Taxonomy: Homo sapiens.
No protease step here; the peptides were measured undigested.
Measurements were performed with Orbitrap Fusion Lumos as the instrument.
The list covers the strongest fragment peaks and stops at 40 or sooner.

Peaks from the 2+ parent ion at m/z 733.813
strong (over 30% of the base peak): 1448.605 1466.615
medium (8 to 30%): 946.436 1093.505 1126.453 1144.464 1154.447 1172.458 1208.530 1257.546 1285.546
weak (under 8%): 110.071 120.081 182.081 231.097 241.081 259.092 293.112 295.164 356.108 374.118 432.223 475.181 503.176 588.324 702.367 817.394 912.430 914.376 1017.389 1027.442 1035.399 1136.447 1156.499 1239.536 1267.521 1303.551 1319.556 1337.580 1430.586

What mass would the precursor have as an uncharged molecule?
Evaluating 2 × (m/z − 1.00728) gives 1465.611 Da.

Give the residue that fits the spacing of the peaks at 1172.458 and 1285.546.
gap=113.088; residue=leucine or isoleucine (L/I); residue mass=113.084

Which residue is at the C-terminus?
Tyrosine, written Y.

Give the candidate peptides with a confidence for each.
EEDFEDNRHLY, very high

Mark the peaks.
{"imm(H)": 110.071, "imm(F)": 120.081, "y1": 182.081, "a2": 231.097, "b2-H2O": 241.081, "b2": 259.092, "y2": 295.164, "b3-H2O": 356.108, "b3": 374.118, "y3": 432.223, "b4-H2O": 503.176, "y4": 588.324, "y5": 702.367, "y6": 817.394, "y7": 946.436, "b8-H2O": 1017.389, "b8": 1035.399, "y8": 1093.505, "a9": 1144.464, "b9-H2O": 1154.447, "b9": 1172.458, "y9": 1208.530, "a10": 1257.546, "b10-H2O": 1267.521, "b10": 1285.546, "y10-H2O": 1319.556, "y10": 1337.580, "p": 1466.615}